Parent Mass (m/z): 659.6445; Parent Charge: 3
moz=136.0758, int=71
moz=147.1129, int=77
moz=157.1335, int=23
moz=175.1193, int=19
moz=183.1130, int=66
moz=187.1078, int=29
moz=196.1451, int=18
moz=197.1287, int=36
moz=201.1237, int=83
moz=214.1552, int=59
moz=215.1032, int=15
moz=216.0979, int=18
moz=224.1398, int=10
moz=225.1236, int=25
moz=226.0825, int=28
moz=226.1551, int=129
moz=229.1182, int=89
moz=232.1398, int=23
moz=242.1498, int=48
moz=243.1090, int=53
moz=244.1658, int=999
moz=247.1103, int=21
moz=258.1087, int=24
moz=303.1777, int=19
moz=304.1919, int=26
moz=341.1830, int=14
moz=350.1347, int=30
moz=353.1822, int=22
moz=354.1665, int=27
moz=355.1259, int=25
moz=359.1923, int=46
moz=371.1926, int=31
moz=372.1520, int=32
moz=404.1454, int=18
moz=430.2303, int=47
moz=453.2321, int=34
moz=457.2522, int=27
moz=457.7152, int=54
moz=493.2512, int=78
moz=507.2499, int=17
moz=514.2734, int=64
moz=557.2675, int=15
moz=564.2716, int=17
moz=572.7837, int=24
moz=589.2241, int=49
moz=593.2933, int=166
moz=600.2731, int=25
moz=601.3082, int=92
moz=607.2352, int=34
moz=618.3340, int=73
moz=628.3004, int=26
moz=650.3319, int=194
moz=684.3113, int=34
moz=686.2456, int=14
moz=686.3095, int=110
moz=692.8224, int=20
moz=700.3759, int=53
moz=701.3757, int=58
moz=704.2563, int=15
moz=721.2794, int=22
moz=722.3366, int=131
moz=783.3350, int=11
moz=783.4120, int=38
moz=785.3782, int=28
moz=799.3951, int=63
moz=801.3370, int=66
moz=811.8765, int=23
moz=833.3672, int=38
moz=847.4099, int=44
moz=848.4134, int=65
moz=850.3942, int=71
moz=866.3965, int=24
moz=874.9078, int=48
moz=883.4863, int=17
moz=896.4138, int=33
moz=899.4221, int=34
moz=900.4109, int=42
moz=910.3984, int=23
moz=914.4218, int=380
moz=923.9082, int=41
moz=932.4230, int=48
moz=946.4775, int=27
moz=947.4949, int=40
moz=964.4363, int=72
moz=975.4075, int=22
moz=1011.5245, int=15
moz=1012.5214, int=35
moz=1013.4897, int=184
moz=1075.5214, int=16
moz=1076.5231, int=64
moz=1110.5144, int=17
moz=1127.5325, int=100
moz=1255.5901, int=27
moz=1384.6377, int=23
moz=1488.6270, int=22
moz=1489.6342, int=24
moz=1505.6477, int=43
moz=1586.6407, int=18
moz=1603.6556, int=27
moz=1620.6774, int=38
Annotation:
147.1129  y1
244.1658  y2
359.1923  y3
430.2303  y4
593.2933  y5
722.3366  y6
850.3942  y7
964.4363  y8
874.9078  y15++
932.4230  y16++
229.1182  b2
557.2675  b5
799.3951  b7
914.4218  b8
457.7152  b8++
1013.4897  b9
507.2499  b9++
1127.5325  b10
564.2716  b10++
1255.5901  b11
628.3004  b11++
1384.6377  b12
692.8224  b12++
226.1551  y2-H2O
341.1830  y3-H2O
833.3672  y7-NH3
866.3965  y15-NH3++
923.9082  y16-NH3++
896.4138  b8-H2O
1110.5144  b10-NH3
684.3113  b12-NH3++
201.1237  a2
187.1078  internal-DV-CO
215.1032  internal-DV
243.1090  internal-NQ
258.1087  internal-QE
350.1347  internal-YAD
372.1520  internal-NQE
136.0758  immonium Y
What it could be:
#1 LDGDRLEDVNQEYADPK - very high, 99%
Mods: none
Mass error: -0.3 ppm
Backbone bonds with an ion: 13 of 16
Protein match: Tyrosine--tRNA ligase (tyrS, P73141)
Protein positions: 369-385
Observed mass: 1975.912 Da
Probable co-eluting peptide: QLEVM[+15.9949]VSGPGAGR (2+), giving y1 175.1193, y2 232.1398, b2 242.1498, y3 303.1777, b3 371.1926, y5 457.2522, y6 514.2734, y7 601.3082, y8 700.3759, y9 847.4099, y10 946.4775, y11 1075.5214

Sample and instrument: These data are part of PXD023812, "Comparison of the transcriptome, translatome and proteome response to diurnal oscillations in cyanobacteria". The origin of the sample is Synechocystis sp. PCC 6803 substr. GT-I. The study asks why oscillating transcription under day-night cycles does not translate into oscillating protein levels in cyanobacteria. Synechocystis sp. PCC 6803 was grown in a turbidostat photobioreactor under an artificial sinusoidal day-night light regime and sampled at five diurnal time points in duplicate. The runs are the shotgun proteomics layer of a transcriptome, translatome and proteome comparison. Conditions of this sample: strain: PCC 6803 substrain GT-I; material: cells; medium: BG-11; setting: turbidostat photobioreactor, artificial day-night light regime, 7% CO2. Protease used: trypsin. Instrument and fragmentation method: Q Exactive HF, HCD.